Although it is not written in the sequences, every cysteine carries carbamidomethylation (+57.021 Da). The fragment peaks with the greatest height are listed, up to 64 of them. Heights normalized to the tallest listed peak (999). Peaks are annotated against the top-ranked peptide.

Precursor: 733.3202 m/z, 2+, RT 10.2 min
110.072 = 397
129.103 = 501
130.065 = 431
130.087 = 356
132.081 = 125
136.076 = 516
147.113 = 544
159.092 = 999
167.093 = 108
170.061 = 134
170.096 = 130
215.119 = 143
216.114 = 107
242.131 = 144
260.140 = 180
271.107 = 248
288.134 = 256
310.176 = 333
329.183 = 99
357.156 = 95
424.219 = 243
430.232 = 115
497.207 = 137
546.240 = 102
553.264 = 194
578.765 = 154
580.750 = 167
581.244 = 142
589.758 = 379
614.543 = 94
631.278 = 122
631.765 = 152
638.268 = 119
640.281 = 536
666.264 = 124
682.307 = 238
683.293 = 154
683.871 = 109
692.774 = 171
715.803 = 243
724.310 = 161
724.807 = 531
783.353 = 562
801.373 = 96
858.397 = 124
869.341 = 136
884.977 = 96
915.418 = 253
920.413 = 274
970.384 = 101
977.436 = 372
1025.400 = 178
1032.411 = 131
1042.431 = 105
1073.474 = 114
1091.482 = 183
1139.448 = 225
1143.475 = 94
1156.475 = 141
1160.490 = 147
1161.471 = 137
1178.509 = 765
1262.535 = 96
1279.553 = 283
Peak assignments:
- 147.113: y1 +K
- 310.176: y2 +Y
- 424.219: y3 +N
- 553.264: y4 +E
- 682.307: y5 +E
- 783.353: y6 +T
- 920.413: y7 +H
- 977.436: y8 +G
- 1091.482: y9 +N
- 1178.509: y10 +S
- 589.758: y10++
- 1279.553: y11 +T
- 640.281: y11++
- 288.134: b2 +WT
- 683.293: b6
- 1042.431: b9 +TEE
- 1156.475: b10 +N
- 129.103: y1-H2O
- 130.087: y1-NH3
- 1073.474: y9-H2O
- 1160.490: y10-H2O
- 1161.471: y10-NH3
- 580.750: y10-H2O++
- 581.244: y10-NH3++
- 1262.535: y11-NH3
- 631.278: y11-H2O++
- 631.765: y11-NH3++
- 357.156: b3-H2O
- 666.264: b6-NH3
- 1025.400: b9-NH3
- 1139.448: b10-NH3
- 260.140: a2
- 724.310: precursor-H2O++
- 724.807: precursor-NH3++
- 110.072: H immonium
- 136.076: Y immonium
- 159.092: W immonium
Putative peptide: WTSNGHTEENYK
Certainty: very strong
Modified residues: none
Molecular formula: C63H88N18O23
Calculated mass: 1464.6270 Da
Explained intensity: 73%
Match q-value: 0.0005
Measured neutral mass: 1464.626 Da
Cleavage: one end was not made by the enzyme

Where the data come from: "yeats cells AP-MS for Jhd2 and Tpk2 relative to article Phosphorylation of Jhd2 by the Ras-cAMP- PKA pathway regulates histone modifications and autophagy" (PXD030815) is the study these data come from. Origin (species): Saccharomyces cerevisiae. Sample conditions: material: affinity-purified protein complexes from cell lysate; medium: YPD rich medium; time: grown to OD600 1.0; extract: anti-FLAG or IgG bead affinity purification, on-bead trypsin digest. The protease here was trypsin. How were the spectra acquired? On Q Exactive HF, using HCD.